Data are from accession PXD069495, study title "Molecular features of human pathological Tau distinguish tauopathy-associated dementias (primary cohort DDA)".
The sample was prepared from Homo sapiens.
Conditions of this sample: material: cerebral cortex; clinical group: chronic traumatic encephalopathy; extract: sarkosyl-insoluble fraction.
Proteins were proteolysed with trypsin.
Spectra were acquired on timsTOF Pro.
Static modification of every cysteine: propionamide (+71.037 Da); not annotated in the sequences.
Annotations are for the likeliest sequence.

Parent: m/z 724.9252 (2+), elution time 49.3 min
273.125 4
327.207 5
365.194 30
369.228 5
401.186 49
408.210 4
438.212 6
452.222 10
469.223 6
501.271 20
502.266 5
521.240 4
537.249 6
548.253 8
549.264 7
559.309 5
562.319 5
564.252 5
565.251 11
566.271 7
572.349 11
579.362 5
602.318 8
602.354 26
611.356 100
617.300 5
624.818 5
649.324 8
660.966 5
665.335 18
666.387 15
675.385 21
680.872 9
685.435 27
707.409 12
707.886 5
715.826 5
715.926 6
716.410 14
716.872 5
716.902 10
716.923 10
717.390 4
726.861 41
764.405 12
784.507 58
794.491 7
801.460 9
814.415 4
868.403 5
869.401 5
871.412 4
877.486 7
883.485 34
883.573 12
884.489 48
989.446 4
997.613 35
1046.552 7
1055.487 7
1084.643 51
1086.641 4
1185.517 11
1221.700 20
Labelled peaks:
572.349	y5
685.435	y6 +I
784.507	y7 +V
883.573	y8 +V
997.613	y9 +N
1084.643	y10 +S
1221.700	y11 +H
611.356	y11²⁺
675.385	y12²⁺ +Q
365.194	b3 +VQH
452.222	b4 +S
566.271	b5 +N
665.335	b6 +V
764.405	b7 +V
877.486	b8 +I
602.354	y11-H2O²⁺
666.387	y12-H2O²⁺
548.253	b5-H2O
715.926	precursor-H2O²⁺
716.410	precursor-NH3²⁺
438.212	internal HSNV
Best match: VQHSNVVINLIGR
Confidence: 99%
Mods: none | Elemental formula: C63H109N21O18 | Calculated mass: 1447.8259 Da | Mass error: +6.8 ppm | Intensity explained: 54% | Bond coverage: 8 of 12 | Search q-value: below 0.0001 | Protein: NADH dehydrogenase [ubiquinone] 1 alpha subcomplex subunit 9, mitochondrial (NDUFA9, Q16795) | Observed mass: 1447.836 Da | Termini: one end was not made by the enzyme | Order taken from the database: N9-R13